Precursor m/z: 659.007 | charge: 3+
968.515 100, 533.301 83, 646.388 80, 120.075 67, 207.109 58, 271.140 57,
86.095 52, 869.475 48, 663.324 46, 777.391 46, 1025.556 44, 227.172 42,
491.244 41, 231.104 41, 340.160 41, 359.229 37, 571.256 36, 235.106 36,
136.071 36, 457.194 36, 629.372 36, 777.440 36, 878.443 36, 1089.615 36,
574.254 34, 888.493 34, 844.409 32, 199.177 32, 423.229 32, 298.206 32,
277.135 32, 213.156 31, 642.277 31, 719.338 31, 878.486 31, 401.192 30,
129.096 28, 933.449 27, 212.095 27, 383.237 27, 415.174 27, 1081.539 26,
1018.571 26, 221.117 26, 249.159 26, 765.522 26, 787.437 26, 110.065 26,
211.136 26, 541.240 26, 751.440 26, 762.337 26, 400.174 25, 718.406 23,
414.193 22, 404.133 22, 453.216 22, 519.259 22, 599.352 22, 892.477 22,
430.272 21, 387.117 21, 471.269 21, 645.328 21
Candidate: IVILDEADSMTSAAQAALR (high, 90%)
PTMs: none
Molecular formula: C83H143N23O30S
Calculated mass: 1974.0092 Da
Intensity explained: 11%
Bond coverage: 6 of 18
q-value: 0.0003
Source protein: Replication factor C subunit 4 (RFC4, P35249)
Location: 146-164
Species: Homo sapiens
Precursor neutral mass: 1973.999 Da
Order taken from the database: I1-V2, I3-D8, S9-M10, S12-A13, A14-Q15, A16-R19
Peaks accounted for:
968.515 100 (n/a), 533.301 83 (n/a), 646.388 80 (n/a), 120.075 67 (n/a), 207.109 58 (n/a), 271.140 57 (n/a),
86.095 52 (imm. L/I), 869.475 48 (b8), 663.324 46 (n/a), 777.391 46 (n/a), 1025.556 44 (n/a), 227.172 42 (n/a),
491.244 41 (n/a), 231.104 41 (n/a), 340.160 41 (n/a), 359.229 37 (n/a), 571.256 36 (n/a), 235.106 36 (n/a),
136.071 36 (n/a), 457.194 36 (n/a), 629.372 36 (y6), 777.440 36 (n/a), 878.443 36 (n/a), 1089.615 36 (n/a),
574.254 34 (n/a), 888.493 34 (y9), 844.409 32 (n/a), 199.177 32 (n/a), 423.229 32 (n/a), 298.206 32 (n/a),
277.135 32 (n/a), 213.156 31 (b2), 642.277 31 (n/a), 719.338 31 (n/a), 878.486 31 (n/a), 401.192 30 (n/a),
129.096 28 (n/a), 933.449 27 (n/a), 212.095 27 (n/a), 383.237 27 (n/a), 415.174 27 (n/a), 1081.539 26 (n/a),
1018.571 26 (n/a), 221.117 26 (n/a), 249.159 26 (n/a), 765.522 26 (n/a), 787.437 26 (y8), 110.065 26 (n/a),
211.136 26 (n/a), 541.240 26 (n/a), 751.440 26 (n/a), 762.337 26 (n/a), 400.174 25 (n/a), 718.406 23 (n/a),
414.193 22 (n/a), 404.133 22 (n/a), 453.216 22 (n/a), 519.259 22 (n/a), 599.352 22 (n/a), 892.477 22 (n/a),
430.272 21 (y4), 387.117 21 (n/a), 471.269 21 (n/a), 645.328 21 (n/a)

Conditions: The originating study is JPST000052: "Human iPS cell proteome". Sample source (organism): Homo sapiens. Proteins were proteolysed with trypsin. Acquisition instrument: TripleTOF 5600.